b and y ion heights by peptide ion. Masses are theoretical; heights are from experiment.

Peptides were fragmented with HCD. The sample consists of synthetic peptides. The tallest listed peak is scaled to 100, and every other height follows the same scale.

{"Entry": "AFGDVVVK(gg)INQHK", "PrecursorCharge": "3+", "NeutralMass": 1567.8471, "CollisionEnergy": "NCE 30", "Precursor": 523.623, "m_z": [147.113, 219.113, 276.134, 284.172, 391.161, 412.230, 441.251, 490.785, 526.273, 540.320, 589.854, 639.357, 647.367, 675.878, 749.412, 881.495, 980.564, 1079.632], "rel_int": [9, 22, 3, 8, 2, 3, 7, 26, 19, 29, 14, 24, 16, 100, 15, 37, 33, 10], "assignment": ["y1", "b2", "b3", "y2", "b4", "y3", "y6++", "y7++", "y4", "y8++", "y9++", "y5", "y10++", "y11++", "y12++", "y6", "y7", "y8"]}

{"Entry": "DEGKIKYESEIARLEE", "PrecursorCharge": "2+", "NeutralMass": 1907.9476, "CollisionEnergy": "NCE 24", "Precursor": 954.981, "m_z": [543.277, 832.946, 881.455, 897.468, 946.484, 1238.590, 1366.685], "rel_int": [29, 43, 43, 71, 100, 29, 14], "assignment": ["b5", "y14++", "b15++", "y15++", "y8", "y10", "y11"]}

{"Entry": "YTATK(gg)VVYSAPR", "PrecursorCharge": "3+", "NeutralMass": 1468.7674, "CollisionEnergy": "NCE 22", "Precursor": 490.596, "m_z": [175.119, 265.118, 272.172, 297.156, 340.174, 343.209, 346.690, 389.708, 430.241, 439.243, 517.293, 567.817, 593.304, 603.336, 653.859, 679.341, 692.373, 778.409, 791.441, 877.478], "rel_int": [2, 16, 4, 18, 2, 8, 6, 15, 48, 11, 16, 9, 100, 30, 9, 8, 22, 33, 5, 13], "assignment": ["y1", "b2", "y2", "y5++", "b5++", "y3", "y6++", "b6++", "y4", "b7++", "y8++", "y9++", "y5", "y10++", "y11++", "b5", "y6", "b6", "y7", "b7"]}

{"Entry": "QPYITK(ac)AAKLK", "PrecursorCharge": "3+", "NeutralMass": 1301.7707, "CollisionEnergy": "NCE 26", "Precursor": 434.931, "m_z": [147.113, 230.168, 260.197, 265.687, 350.739, 388.292, 401.263, 457.805, 458.250, 459.329, 530.366, 539.337, 578.840, 587.863, 700.472, 801.519, 914.603], "rel_int": [15, 1, 10, 6, 20, 8, 100, 48, 1, 29, 66, 65, 8, 5, 22, 34, 2], "assignment": ["y1", "y4++", "y2", "y5++", "y6++", "y3", "y7++", "y8++", "b8++", "y4", "y5", "y9++", "b10++", "y10++", "y6", "y7", "y8"]}

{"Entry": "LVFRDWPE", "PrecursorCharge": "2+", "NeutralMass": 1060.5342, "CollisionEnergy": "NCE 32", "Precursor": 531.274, "m_z": [213.160, 245.113, 516.329, 631.356, 702.321, 817.436, 849.389, 948.457], "rel_int": [11, 59, 3, 42, 6, 45, 100, 21], "assignment": ["b2", "y2", "b4", "b5", "y5", "b6", "y6", "y7"]}

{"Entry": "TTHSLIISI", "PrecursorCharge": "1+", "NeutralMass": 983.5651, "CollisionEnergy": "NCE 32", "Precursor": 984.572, "m_z": [340.162, 427.194, 540.278, 653.362, 766.446, 782.477, 853.478], "rel_int": [32, 67, 93, 100, 32, 5, 5], "assignment": ["b3", "b4", "b5", "b6", "b7", "y7", "b8"]}

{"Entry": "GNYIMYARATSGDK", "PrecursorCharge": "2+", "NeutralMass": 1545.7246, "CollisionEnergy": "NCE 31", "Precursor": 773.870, "m_z": [147.113, 172.072, 262.140, 319.161, 335.135, 406.193, 448.219, 550.264, 578.278, 579.260, 606.806, 688.337, 734.379, 805.416, 968.480, 1099.520, 1141.546, 1212.604, 1285.599, 1375.667, 1400.626], "rel_int": [29, 34, 6, 14, 97, 11, 20, 20, 6, 9, 29, 29, 11, 20, 54, 100, 9, 26, 9, 6, 17], "assignment": ["y1", "b2", "y2", "y3", "b3", "y4", "b4", "y10++", "y6", "b5", "y11++", "y12++", "y7", "y8", "y9", "y10", "b10", "y11", "b12", "y12", "b13"]}